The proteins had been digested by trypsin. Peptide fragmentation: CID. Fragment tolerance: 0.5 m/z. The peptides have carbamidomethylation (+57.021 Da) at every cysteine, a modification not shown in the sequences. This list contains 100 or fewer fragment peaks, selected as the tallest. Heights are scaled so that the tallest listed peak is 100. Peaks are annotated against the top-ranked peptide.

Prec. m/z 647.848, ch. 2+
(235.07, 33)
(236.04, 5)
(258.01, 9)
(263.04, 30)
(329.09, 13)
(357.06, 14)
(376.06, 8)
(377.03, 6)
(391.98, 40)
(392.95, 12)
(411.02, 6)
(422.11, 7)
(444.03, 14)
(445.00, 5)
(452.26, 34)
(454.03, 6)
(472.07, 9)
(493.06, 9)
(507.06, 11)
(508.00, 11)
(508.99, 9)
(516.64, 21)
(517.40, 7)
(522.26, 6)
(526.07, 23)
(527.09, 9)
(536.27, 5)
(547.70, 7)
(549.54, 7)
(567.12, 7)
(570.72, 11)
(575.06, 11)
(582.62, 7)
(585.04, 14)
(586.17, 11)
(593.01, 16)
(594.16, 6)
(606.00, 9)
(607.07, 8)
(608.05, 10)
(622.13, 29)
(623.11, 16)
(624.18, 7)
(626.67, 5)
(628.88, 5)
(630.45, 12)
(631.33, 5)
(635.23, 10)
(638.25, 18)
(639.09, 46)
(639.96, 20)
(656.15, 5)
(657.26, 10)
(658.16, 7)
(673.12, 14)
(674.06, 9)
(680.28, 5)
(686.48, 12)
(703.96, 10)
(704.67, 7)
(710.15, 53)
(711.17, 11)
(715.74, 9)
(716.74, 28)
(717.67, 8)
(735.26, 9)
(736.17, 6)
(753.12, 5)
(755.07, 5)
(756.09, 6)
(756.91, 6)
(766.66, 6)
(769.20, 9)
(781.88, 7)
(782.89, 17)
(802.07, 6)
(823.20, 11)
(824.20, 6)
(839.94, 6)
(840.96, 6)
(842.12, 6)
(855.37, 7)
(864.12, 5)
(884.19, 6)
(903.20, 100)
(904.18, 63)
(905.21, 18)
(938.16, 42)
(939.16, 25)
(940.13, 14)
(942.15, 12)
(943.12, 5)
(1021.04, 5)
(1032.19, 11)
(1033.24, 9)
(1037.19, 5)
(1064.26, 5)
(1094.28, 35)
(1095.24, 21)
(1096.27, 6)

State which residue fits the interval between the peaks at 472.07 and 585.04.
Observed 112.97, residue mass 113.08, matched to leucine or isoleucine (L/I).

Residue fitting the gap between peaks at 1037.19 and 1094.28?
The gap equals 57.09 and corresponds to glycine (G), which has a residue mass of 57.02.

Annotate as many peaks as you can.
258.01 b3, 329.09 a4, 357.06 b4, 411.02 y3, 444.03 a5, 454.03 b5-H2O, 472.07 b5, 508.00 y4-H2O, 526.07 y4, 527.09 y4 M+1, 567.12 b6-H2O, 585.04 b6, 622.13 y5-NH3, 623.11 y5-NH3 M+1, 656.15 b7, 710.15 y6, 711.17 y6 M+1, 769.20 b8, 823.20 y7, 824.20 y7 M+1, 884.19 b9, 938.16 y8, 939.16 y8 M+1, 1037.19 y9, 1094.28 y10, 1095.24 y10 M+1

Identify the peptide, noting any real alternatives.
SLGVDLAIDYTK
How sure: 0.99

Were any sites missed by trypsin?
No site was missed.

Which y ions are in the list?
y3, y4, y6, y7, y8, y9 and y10.